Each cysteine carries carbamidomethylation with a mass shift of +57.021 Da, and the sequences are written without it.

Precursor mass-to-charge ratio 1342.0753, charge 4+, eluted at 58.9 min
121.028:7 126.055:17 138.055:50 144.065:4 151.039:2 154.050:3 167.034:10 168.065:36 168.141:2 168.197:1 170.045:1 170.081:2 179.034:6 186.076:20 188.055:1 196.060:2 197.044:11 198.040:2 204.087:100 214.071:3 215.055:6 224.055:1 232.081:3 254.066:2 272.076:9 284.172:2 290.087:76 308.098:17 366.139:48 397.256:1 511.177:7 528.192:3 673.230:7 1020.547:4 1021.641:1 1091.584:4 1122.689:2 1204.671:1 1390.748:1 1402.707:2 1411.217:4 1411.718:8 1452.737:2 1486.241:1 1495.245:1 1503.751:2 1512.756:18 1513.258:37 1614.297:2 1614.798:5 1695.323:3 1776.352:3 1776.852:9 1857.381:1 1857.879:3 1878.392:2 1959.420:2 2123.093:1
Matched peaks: no ion series assigned
Assignment: unidentified
Measured neutral mass: 5364.272 Da

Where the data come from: Sample source (organism): Mus musculus. Recorded for this sample: material: blood plasma. The digesting enzyme was trypsin. Frag. method: HCD.